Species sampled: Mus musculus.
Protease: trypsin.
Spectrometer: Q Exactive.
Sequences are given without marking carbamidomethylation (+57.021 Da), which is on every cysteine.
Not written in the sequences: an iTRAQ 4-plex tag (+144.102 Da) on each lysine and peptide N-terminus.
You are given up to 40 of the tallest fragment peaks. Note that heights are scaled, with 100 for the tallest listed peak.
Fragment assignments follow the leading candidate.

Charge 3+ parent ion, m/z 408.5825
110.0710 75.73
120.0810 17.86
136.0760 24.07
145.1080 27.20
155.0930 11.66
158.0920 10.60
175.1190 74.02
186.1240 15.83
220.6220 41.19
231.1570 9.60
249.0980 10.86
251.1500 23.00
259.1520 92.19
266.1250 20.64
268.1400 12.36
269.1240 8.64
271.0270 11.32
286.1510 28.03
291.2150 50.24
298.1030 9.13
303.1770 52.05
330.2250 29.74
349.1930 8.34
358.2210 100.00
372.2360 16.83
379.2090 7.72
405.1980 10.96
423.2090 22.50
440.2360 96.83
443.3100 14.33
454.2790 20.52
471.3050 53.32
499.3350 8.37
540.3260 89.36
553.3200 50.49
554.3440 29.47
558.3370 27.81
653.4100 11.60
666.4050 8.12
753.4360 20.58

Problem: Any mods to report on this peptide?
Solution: Nope.

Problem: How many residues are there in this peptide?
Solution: Number of residues: 9.

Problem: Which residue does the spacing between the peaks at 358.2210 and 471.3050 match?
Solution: Between the peaks lies a gap of 113.0840, matching leucine or isoleucine (L/I), for which the residue mass is 113.0841.

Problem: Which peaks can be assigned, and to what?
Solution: immonium H (110.0710), intact tag (145.1080), y1-NH3 (158.0920), y1 (175.1190), y3(2+) (220.6220), a1 (231.1570), internal LH (251.1500), b1 (259.1520), internal HQ (266.1250), y2-NH3 (286.1510), y2 (303.1770), a2 (330.2250), b2 (358.2210), internal LHQ (379.2090), y3-NH3 (423.2090), y3 (440.2360), a3 (443.3100), b3-NH3 (454.2790), b3 (471.3050), b4-H2O (540.3260), y4 (553.3200), b4 (558.3370), b5-H2O (653.4100), y5 (666.4050), y6 (753.4360)

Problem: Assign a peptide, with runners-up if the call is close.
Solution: NVLSLLHQR
Reliability: 99%

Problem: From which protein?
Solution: Peroxisomal membrane protein PMP34 (Slc25a17, O70579), residues 249 to 257.

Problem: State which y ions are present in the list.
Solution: y1, y2, y3, y4, y5 and y6.

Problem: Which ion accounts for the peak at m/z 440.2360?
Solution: That's y3 at m/z 440.2360, in other words the last 3 residues (HQR), charge 1+.

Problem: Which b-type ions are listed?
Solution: b1, b2, b3 and b4.